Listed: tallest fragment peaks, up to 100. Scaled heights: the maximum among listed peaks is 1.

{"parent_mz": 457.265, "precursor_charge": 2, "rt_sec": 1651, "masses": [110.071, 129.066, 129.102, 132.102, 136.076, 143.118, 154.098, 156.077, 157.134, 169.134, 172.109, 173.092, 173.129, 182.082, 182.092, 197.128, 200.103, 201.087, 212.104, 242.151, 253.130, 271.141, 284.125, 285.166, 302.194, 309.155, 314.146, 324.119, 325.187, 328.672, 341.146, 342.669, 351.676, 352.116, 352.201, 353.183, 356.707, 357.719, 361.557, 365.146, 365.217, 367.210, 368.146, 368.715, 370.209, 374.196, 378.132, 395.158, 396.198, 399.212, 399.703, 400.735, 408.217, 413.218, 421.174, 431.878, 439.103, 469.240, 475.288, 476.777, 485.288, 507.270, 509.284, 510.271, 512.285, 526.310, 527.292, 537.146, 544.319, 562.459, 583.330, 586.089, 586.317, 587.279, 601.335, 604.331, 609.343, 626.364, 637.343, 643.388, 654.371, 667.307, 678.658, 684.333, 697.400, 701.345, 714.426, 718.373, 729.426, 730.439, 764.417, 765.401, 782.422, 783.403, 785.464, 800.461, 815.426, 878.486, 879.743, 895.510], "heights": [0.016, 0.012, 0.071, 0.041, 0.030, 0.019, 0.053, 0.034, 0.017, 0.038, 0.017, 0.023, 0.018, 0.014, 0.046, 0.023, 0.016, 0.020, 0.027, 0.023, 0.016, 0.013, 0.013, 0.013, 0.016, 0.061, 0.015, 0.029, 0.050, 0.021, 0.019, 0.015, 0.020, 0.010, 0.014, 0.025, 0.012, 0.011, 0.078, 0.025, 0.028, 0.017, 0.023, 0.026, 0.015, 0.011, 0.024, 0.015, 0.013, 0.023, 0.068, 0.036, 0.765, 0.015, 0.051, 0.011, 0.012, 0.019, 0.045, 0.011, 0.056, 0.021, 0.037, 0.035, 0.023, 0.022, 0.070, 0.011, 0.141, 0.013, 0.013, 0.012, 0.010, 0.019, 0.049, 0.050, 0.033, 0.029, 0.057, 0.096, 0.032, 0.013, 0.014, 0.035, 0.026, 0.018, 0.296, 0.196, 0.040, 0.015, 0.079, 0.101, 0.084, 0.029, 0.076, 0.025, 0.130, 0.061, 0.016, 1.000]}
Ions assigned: 132.102 is y1 | 544.319 is y4 | 643.388 is y5 | 714.426 is y6 | 357.719 is y6(2+) | 785.464 is y7 | 200.103 is b2 | 271.141 is b3 | 370.209 is b4 | 526.310 is b5 | 654.371 is b6 | 782.422 is b7 | 242.151 is y2-18 | 527.292 is y4-17 | 626.364 is y5-17 | 697.400 is y6-17 | 182.092 is b2-18 | 253.130 is b3-18 | 352.201 is b4-18 | 353.183 is b4-17 | 509.284 is b5-17 | 637.343 is b6-17 | 764.417 is b7-18 | 765.401 is b7-17 | 172.109 is a2
ID: QAAVRQQL
Estimated confidence: 99%
PTMs: none | Molecular formula: C38H68N14O12 | Explained intensity: 26% | Backbone bonds with an ion: 7 of 7 | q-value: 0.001 | From protein: Zinc finger protein 574 (ZNF574, Q6ZN55) | Position in protein: 849-856 | Organism: Homo sapiens | Measured neutral mass: 912.515 Da | Stretches of unproven order: none

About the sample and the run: Taxon: Homo sapiens. The sample: material: primary tumor tissue (colon); clinical group: colorectal signet ring cell carcinoma; extract: HLA class I peptides (W6/32 immunoprecipitation). Enzyme field: none; sample not digested. Mass spectrometer: Orbitrap Ascend.